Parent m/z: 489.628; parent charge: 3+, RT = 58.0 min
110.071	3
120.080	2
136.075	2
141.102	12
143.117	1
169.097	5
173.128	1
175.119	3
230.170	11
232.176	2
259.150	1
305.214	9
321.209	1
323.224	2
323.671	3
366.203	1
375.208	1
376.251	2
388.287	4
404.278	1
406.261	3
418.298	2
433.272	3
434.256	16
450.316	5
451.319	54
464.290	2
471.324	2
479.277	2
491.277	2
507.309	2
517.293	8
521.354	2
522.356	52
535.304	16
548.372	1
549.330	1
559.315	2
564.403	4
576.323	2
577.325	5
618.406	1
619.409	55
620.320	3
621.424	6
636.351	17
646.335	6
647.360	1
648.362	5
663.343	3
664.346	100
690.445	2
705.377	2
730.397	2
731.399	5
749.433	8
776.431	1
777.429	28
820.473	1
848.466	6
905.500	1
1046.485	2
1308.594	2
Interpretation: [+304.2071]-ETELAPAK[+304.2071]
Confidence: secure
Next best: none in contention
Mods: a TMTpro tag on the N-terminus and a TMTpro tag on K8; Intensity explained: 79%; Bonds covered: 7 of 7; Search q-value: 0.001
Peak annotations:
664.346 → b3
619.409 → y3
451.319 → y1
522.356 → y2
777.429 → b4
636.351 → a3
434.256 → b1
535.304 → b2
141.102 → int. AP-28
305.214 → cleaved tag
517.293 → b2-18
749.433 → a4
848.466 → b5
646.335 → b3-18
169.097 → int. AP
406.261 → a1
507.309 → a2
690.445 → y4
820.473 → a5
Apparently also in the isolation window: [+304.2071]-QGSATVGLK[+304.2071] (3+, m/z 490.30): y2 564.403, b3 577.325, y3 621.424, b4 648.362, b7 905.500

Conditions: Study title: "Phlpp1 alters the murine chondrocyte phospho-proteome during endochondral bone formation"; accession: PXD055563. Material from Mus musculus was analysed. Conditions of this sample: material: chondrocytes; extract: total protein (unenriched); fraction: 10. Proteolysis was carried out with trypsin. The experiment used Orbitrap Fusion Lumos as its mass spectrometer.